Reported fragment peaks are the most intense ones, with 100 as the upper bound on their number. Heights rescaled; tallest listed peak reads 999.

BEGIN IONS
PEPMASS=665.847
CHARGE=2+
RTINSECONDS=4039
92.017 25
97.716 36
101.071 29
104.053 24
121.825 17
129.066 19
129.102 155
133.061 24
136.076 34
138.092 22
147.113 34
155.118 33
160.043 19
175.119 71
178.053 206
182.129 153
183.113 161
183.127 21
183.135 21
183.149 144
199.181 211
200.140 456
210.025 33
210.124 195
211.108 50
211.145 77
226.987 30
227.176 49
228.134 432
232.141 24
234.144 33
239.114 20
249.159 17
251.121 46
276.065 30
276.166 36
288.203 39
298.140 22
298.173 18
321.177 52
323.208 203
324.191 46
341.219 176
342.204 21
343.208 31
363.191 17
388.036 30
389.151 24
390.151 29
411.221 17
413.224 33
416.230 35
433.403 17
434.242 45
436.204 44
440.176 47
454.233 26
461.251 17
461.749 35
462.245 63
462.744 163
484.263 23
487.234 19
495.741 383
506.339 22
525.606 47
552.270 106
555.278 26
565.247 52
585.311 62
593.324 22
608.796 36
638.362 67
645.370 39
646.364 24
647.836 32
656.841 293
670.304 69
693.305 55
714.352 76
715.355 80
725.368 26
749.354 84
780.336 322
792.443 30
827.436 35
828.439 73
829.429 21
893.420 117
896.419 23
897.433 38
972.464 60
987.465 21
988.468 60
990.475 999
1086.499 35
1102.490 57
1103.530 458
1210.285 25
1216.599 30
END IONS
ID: QVLPLSQEDSSK
Confidence: very strong, 99%
Calculated monoisotopic mass: 1329.6776 Da
Bond coverage: 10 of 11
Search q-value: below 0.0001
Protein's organism: Staphylococcus aureus
Observed mass: 1329.679 Da
Order not fixed by the main ion series: Q1-V2
Peak identities:
m/z 101.07: a1
m/z 129.10: y1-H2O
m/z 147.11: y1
m/z 183.15: internal-LP-CO
m/z 200.14: a2
m/z 210.12: b2-H2O
m/z 211.11: b2-NH3
m/z 211.15: internal-LP
m/z 228.13: b2
m/z 234.14: y2
m/z 321.18: y3
m/z 323.21: b3-H2O
m/z 324.19: b3-NH3
m/z 341.22: b3
m/z 436.20: y4
m/z 495.74: y9²⁺
m/z 555.28: internal-PLSQE
m/z 565.25: y5
m/z 656.84: precursor-H2O²⁺
m/z 670.30: internal-PLSQED
m/z 693.31: y6
m/z 780.34: y7
m/z 893.42: y8
m/z 972.46: y9-H2O
m/z 990.48: y9

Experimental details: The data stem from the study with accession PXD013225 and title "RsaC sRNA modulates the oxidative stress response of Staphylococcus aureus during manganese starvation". organism=Staphylococcus aureus. The sample: material: cytoplasmic proteins; method: label-free nanoLC-MS/MS. Cleaved with trypsin.